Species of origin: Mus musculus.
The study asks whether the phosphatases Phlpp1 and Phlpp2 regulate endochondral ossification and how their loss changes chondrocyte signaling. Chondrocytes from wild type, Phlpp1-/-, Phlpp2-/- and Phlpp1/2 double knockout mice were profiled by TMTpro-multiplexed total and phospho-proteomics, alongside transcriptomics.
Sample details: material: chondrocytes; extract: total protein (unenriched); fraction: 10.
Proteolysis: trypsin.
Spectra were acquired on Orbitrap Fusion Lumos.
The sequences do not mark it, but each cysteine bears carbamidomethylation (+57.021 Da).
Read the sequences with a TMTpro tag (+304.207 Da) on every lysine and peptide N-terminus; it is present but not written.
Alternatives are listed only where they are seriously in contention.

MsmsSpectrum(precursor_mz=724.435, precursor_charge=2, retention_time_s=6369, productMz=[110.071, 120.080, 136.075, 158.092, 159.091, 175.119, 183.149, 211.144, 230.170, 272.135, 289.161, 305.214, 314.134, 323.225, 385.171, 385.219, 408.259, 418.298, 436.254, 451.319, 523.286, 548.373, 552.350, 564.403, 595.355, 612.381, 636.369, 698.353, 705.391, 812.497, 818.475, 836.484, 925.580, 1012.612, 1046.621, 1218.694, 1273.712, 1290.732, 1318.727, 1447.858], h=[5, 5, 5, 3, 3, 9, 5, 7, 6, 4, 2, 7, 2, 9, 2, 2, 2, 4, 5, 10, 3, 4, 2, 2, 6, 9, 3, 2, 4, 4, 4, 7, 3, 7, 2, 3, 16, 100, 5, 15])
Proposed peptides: {"MSLSLPLINR": "99%"}
Modifications: only the fixed ones
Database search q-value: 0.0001
Protein match: GDH/6PGL endoplasmic bifunctional protein (H6pd, Q8CFX1)
Position in protein: 727-736
Order not shown by the fragments: S4-L5, P6-L7
Interpreted peaks: 175.119 [y1]; 289.161 [y2]; 612.381 [y5]; 812.497 [y7]; 925.580 [y8]; 1012.612 [y9]; 436.254 [b1]; 523.286 [b2]; 636.369 [b3]; 836.484 [b5]; 1046.621 [b7]; 158.092 [y1-NH3]; 272.135 [y2-NH3]; 385.219 [y3-NH3]; 595.355 [y5-NH3]; 705.391 [b4-H2O]; 818.475 [b5-H2O]; 408.259 [a1]; 1447.858 [precursor]; 305.214 [cleaved tag]